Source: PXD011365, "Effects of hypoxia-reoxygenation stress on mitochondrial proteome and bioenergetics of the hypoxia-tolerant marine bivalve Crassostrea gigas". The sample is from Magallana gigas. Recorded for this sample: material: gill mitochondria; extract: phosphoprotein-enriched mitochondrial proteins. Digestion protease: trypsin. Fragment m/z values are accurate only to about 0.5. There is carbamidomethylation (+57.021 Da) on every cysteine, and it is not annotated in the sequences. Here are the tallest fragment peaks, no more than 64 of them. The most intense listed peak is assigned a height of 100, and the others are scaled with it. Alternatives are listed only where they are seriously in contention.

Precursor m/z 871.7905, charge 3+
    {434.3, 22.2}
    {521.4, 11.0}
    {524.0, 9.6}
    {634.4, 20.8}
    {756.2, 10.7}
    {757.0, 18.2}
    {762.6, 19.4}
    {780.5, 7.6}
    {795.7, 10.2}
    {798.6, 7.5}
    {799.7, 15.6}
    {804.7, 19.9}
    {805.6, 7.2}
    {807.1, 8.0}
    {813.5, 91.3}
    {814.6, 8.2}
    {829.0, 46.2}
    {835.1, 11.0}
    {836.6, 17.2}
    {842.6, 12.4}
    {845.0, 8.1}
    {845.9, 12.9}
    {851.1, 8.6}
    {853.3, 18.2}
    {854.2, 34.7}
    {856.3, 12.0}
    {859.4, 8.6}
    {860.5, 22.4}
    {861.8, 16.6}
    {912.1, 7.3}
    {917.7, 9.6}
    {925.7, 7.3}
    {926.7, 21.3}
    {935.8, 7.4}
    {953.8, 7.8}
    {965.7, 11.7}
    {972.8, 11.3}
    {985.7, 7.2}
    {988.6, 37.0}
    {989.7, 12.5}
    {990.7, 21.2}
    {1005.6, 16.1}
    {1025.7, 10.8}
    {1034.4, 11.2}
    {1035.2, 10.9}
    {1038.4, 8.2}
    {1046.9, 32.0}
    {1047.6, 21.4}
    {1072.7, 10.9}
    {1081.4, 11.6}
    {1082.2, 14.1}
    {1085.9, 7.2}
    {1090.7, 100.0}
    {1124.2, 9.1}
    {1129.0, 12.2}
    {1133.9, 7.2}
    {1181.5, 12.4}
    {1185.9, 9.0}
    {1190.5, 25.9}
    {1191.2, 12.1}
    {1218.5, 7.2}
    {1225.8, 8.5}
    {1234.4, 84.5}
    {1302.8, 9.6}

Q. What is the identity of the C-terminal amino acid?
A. Lysine, written K.

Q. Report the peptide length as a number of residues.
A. The peptide is 23 residues long.

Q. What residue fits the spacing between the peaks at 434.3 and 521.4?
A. Difference 87.1, in line with serine (S) (residue mass 87.0).

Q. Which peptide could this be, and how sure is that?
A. NELECVTNHTLSNIILQLSSLSK
Probability correct: 99%

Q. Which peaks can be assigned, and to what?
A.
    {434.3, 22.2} y4
    {521.4, 11.0} y5
    {524.0, 9.6} ?
    {634.4, 20.8} y6
    {756.2, 10.7} ?
    {757.0, 18.2} b13^2+
    {762.6, 19.4} y7
    {780.5, 7.6} ?
    {795.7, 10.2} ?
    {798.6, 7.5} ?
    {799.7, 15.6} ?
    {804.7, 19.9} ?
    {805.6, 7.2} ?
    {807.1, 8.0} ?
    {813.5, 91.3} b14^2+
    {814.6, 8.2} ?
    {829.0, 46.2} ?
    {835.1, 11.0} ?
    {836.6, 17.2} ?
    {842.6, 12.4} ?
    {845.0, 8.1} ?
    {845.9, 12.9} ?
    {851.1, 8.6} ?
    {853.3, 18.2} ?
    {854.2, 34.7} ?
    {856.3, 12.0} ?
    {859.4, 8.6} ?
    {860.5, 22.4} ?
    {861.8, 16.6} ?
    {912.1, 7.3} ?
    {917.7, 9.6} ?
    {925.7, 7.3} ?
    {926.7, 21.3} ?
    {935.8, 7.4} ?
    {953.8, 7.8} ?
    {965.7, 11.7} ?
    {972.8, 11.3} ?
    {985.7, 7.2} ?
    {988.6, 37.0} y9
    {989.7, 12.5} y9 M+1
    {990.7, 21.2} b17^2+
    {1005.6, 16.1} ?
    {1025.7, 10.8} ?
    {1034.4, 11.2} ?
    {1035.2, 10.9} ?
    {1038.4, 8.2} ?
    {1046.9, 32.0} b18^2+
    {1047.6, 21.4} ?
    {1072.7, 10.9} ?
    {1081.4, 11.6} ?
    {1082.2, 14.1} ?
    {1085.9, 7.2} ?
    {1090.7, 100.0} b19^2+
    {1124.2, 9.1} ?
    {1129.0, 12.2} ?
    {1133.9, 7.2} b20^2+
    {1181.5, 12.4} ?
    {1185.9, 9.0} y21^2+
    {1190.5, 25.9} ?
    {1191.2, 12.1} ?
    {1218.5, 7.2} ?
    {1225.8, 8.5} ?
    {1234.4, 84.5} b22^2+
    {1302.8, 9.6} y12

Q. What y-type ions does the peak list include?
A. y4, y5, y6, y7, y9, y12 and y21.

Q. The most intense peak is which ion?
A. Assignment for m/z 1090.7: b19^2+, i.e. the first 19 residues (NELECVTNHTLSNIILQLS), charge 2+.

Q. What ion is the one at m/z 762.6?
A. m/z 762.6 is assigned as y7, that is, the last 7 residues (QLSSLSK), charge 1+.